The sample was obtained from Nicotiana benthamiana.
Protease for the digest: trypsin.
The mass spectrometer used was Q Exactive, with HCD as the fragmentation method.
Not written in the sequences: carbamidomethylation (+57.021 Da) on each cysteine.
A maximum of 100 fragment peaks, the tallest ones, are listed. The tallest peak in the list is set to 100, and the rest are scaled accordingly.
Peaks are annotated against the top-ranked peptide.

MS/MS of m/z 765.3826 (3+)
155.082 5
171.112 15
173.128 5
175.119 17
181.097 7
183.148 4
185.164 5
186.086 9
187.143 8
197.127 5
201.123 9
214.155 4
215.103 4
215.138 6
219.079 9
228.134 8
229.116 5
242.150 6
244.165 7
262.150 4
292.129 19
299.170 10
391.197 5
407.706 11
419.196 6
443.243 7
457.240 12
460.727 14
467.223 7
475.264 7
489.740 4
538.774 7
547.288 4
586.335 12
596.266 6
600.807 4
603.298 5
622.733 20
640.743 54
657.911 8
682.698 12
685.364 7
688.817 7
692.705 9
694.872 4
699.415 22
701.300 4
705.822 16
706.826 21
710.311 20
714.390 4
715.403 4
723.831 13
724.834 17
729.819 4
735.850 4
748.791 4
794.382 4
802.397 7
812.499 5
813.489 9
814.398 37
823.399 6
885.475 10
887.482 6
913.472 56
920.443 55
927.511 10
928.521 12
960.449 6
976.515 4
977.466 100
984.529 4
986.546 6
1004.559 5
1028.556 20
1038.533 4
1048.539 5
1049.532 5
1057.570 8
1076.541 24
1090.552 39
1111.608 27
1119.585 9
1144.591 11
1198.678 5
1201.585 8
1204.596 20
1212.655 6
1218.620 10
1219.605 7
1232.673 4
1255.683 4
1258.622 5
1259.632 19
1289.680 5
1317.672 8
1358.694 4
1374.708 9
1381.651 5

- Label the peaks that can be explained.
  * 175.119 = y1 +R
* 467.223 = y3 +YE
* 596.266 = y4 +E
* 710.311 = y5 +N
* 823.399 = y6 +L
* 920.443 = y7 +P
* 460.727 = y7^2
* 977.466 = y8 +G
* 1090.552 = y9 +L
* 1218.620 = y10 +Q
* 171.112 = b2 +LG
* 685.364 = b7
* 814.398 = b8 +E
* 407.706 = b8^2
* 913.472 = b9 +V
* 457.240 = b9^2
* 1076.541 = b10 +Y
* 538.774 = b10^2
* 1204.596 = b11 +Q
* 1317.672 = b12 +L
* 1374.708 = b13 +G
* 960.449 = y8-NH3
* 1201.585 = y10-NH3
* 600.807 = y10-H2O^2
* 885.475 = a9
* 1048.539 = a10
* 1289.680 = a12
* 155.082 = int. GP
* 201.123 = int. EV-CO
* 214.155 = int. QL-CO
* 228.134 = int. LN
* 229.116 = int. EV
* 242.150 = int. QL
* 292.129 = int. YQ
* 299.170 = int. QLG
* 391.197 = int. VYQ

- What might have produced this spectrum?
  1) LGRTGAEEVYQLGPLNEYER: confident

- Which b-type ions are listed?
  b2, b7, b8, b9, b10, b11, b12 and b13.